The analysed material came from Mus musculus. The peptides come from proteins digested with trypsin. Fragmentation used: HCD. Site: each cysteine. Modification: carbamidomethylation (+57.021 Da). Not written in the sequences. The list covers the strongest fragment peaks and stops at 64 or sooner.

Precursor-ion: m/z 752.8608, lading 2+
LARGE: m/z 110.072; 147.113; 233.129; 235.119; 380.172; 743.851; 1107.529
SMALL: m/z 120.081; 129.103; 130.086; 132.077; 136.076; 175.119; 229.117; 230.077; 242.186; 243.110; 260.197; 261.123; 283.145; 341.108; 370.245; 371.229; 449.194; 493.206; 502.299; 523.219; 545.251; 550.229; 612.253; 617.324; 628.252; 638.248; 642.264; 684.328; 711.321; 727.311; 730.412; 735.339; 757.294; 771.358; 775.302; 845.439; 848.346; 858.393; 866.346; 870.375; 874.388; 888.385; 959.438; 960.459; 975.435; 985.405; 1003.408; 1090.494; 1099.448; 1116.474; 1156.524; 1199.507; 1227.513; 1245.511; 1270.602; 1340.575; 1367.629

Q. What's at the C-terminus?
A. K, lysine.

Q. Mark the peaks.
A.
235.12 b2
110.07 imm(H)
380.17 b3-H2O
233.13 PY-CO internal
147.11 y1
1107.53 y9
743.85 prec-H2O++
985.41 b8-H2O
130.09 y1-NH3
502.30 y4
129.10 y1-H2O
260.20 y2
261.12 PY internal
757.29 b6-H2O
1270.60 y10
1227.51 b10-H2O
960.46 y8
730.41 y6
243.11 NQ internal
1099.45 b9-H2O
845.44 y7
870.38 b7-H2O
136.08 imm(Y)
775.30 b6
1367.63 y11
1003.41 b8
371.23 y3-NH3
120.08 imm(F)
1245.51 b10
617.32 y5
370.25 y3-H2O
888.39 b7
523.22 PYFD internal
638.25 PYFDD internal
230.08 DN internal
493.21 b8-H2O++
550.23 b9-H2O++
545.25 b4
684.33 y11++
229.12 DL internal
642.26 b5-H2O
1340.58 b11-H2O
1090.49 y9-NH3
242.19 y2-H2O

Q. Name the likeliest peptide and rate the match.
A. HPYFDDLDNQIK - confident